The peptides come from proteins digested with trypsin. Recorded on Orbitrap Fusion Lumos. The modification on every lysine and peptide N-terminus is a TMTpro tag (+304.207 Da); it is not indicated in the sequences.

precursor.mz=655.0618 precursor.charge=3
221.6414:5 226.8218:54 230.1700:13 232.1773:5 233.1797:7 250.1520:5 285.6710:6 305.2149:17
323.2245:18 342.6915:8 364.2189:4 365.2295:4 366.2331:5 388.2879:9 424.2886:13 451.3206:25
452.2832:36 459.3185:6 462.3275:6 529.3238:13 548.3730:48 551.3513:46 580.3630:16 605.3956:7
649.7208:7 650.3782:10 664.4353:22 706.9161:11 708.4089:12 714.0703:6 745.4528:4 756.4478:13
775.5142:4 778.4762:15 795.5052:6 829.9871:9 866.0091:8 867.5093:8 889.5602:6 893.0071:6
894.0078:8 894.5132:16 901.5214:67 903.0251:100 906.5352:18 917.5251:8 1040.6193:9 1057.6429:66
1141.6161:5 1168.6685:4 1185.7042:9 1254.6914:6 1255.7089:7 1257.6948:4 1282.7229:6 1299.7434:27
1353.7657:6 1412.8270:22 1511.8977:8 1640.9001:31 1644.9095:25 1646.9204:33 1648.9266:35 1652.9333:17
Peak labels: y1+ +K 451.3206; y2+ +P 548.3730; y4+ +AR 775.5142; y5+ +N 889.5602; y7+ +PA 1057.6429; y7++ 529.3238; y8+ +Q 1185.7042; y9+ +N 1299.7434; y9++ 650.3782; y10+ +L 1412.8270; y10++ 706.9161; y11+ +V 1511.8977; y11++ 756.4478; b1+ +F 452.2832; b2+ +V 551.3513; b3+ +L 664.4353; b4+ +N 778.4762; b5+ +Q 906.5352; b10++ 708.4089; y7-NH3+ 1040.6193; y8-NH3+ 1168.6685; y9-NH3+ 1282.7229; a1+ 424.2886; intact tag 305.2149
Best hit: FVLNQPANARPK
Certainty: near certain
Other contenders: -
Elemental formula: C77[13C]14H149N21[15N]4O22
Error: -1.2 ppm
Intensity explained: 43%
Backbone bonds with an ion: 9 of 11
Neutral mass: 1962.164 Da
Order not fixed by the main ion series: P6-A7, A9-R10